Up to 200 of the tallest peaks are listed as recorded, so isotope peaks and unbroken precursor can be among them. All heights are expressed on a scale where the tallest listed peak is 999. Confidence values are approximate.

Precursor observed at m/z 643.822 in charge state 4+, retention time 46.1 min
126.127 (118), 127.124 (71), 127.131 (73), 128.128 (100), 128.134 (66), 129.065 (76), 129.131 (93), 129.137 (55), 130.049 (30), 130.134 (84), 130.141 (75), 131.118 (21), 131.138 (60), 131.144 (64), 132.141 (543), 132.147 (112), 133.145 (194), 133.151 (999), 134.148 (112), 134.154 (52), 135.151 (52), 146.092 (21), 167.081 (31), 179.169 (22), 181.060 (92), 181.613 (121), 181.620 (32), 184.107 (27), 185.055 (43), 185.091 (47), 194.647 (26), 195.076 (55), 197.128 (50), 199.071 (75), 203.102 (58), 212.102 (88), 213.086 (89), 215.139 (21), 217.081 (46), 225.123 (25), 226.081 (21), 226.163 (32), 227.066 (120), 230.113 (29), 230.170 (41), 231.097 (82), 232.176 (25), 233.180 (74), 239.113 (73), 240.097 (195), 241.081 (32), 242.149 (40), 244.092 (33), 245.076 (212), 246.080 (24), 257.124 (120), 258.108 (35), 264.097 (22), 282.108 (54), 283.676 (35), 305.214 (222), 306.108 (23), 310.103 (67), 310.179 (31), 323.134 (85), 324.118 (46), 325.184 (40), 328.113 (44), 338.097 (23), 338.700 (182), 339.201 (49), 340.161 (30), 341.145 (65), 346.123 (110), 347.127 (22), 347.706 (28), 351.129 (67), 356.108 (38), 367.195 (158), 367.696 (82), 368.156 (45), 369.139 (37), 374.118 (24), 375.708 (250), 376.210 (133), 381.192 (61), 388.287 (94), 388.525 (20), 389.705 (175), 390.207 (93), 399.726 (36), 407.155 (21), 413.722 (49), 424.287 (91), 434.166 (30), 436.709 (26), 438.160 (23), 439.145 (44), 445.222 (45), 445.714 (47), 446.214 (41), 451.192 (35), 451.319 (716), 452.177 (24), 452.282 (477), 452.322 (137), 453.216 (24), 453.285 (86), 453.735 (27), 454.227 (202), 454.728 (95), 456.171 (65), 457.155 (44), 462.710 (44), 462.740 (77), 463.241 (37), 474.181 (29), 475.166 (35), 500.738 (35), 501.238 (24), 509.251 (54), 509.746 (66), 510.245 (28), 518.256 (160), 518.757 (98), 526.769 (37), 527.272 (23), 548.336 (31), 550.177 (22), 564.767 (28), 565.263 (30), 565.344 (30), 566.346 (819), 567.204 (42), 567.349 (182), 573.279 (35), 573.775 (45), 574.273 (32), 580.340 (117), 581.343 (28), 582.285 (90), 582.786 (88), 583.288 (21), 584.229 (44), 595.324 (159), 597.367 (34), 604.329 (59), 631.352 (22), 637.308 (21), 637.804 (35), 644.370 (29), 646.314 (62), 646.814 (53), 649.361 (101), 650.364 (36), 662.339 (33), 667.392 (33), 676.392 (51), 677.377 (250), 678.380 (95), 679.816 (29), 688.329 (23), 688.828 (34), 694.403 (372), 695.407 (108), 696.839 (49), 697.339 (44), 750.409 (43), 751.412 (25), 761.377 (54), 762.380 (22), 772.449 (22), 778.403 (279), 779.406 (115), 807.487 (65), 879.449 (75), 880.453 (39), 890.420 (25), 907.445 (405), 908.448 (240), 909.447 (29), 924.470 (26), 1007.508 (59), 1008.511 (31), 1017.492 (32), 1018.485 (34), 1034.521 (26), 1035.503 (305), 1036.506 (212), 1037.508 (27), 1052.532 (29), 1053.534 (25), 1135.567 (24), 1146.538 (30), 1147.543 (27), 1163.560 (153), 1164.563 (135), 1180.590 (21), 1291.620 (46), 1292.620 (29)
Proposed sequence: (+304.21)-FQS(-18.01)EEQQQTEDELQDK(+304.21)
Confidence: 90%
Calculated monoisotopic mass: 2571.2586 Da
Matched intensity: 70%
Cleavages seen: 13 of 15
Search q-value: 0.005
Neutral mass: 2571.259 Da
Order not shown by the fragments: E10-E12
Labelled peaks: 126.127: reporter, 127.124: reporter, 127.131: reporter, 128.128: reporter, 128.134: reporter, 129.131: reporter, 129.137: reporter, 130.134: reporter, 130.141: reporter, 131.138: reporter, 131.144: reporter, 132.141: reporter, 132.147: reporter, 133.145: reporter, 133.151: reporter, 134.148: reporter, 134.154: reporter, 135.151: reporter, 181.060: internal-S(-18.01)E-H2O, 199.071: internal-S(-18.01)E, 203.102: internal-TE-CO, 212.102: internal-QT-H2O, 213.086: internal-TE-H2O, 217.081: internal-ED-CO, 226.163: y(1)(2+), 227.066: internal-ED-H2O, 230.113: internal-QT, 231.097: internal-TE, 240.097: internal-EQ-H2O, 242.149: internal-LQ, 244.092: internal-QD, 245.076: internal-ED, 246.080: internal-ED 13C, 257.124: internal-QQ, 258.108: internal-EQ, 283.676: y(2)(2+), 305.214: intact tag, 310.103: internal-S(-18.01)EE-H2O, 328.113: internal-S(-18.01)EE, 338.700: y(3)-H2O(2+), 339.201: y(3)-H2O(2+) 13C, 346.123: internal-TED, 347.127: internal-TED 13C, 347.706: y(3)(2+), 356.108: internal-EDE-H2O, 374.118: internal-EDE, 424.287: a(1), 451.319: y(1), 452.282: b(1), 452.322: y(1) 13C, 453.285: b(1) 13C, 456.171: internal-QS(-18.01)EE, 474.181: internal-QTED, 475.166: internal-TEDE, 548.336: y(2)-H2O, 566.346: y(2), 567.349: y(2) 13C, 580.340: b(2), 581.343: b(2) 13C, 582.285: y(7)-NH3(2+), 582.786: y(7)-NH3(2+) 13C, 583.288: y(7)-NH3(2+) 13C2, 631.352: b(3)-H2O, 649.361: b(3), 650.364: b(3) 13C, 676.392: y(3)-H2O, 677.377: y(3)-NH3, 678.380: y(3)-NH3 13C, 694.403: y(3), 695.407: y(3) 13C, 696.839: y(9)-NH3(2+), 697.339: y(9)-NH3(2+) 13C, 750.409: a(4), 751.412: a(4) 13C, 761.377: b(4)-NH3, 762.380: b(4)-NH3 13C, 778.403: b(4), 779.406: b(4) 13C, 807.487: y(4), 879.449: a(5), 880.453: a(5) 13C, 890.420: b(5)-NH3, 907.445: b(5), 908.448: b(5) 13C, 909.447: b(5) 13C2, 1007.508: a(6), 1008.511: a(6) 13C, 1017.492: b(6)-H2O, 1018.485: b(6)-NH3, 1034.521: y(6)-NH3, 1035.503: b(6), 1036.506: b(6) 13C, 1037.508: b(6) 13C2, 1135.567: a(7), 1146.538: b(7)-NH3, 1147.543: b(7)-NH3 13C, 1163.560: b(7), 1164.563: b(7) 13C, 1180.590: y(7), 1291.620: b(8), 1292.620: b(8) 13C

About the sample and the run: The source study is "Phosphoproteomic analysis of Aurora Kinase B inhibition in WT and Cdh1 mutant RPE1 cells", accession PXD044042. Species: Homo sapiens. Conditions of this sample: strain: RPE1; material: cells; tmt mix: wild type and Cdh1 mutant, barasertib and untreated. Cleavage enzyme: trypsin. Acquired on Orbitrap Eclipse with HCD.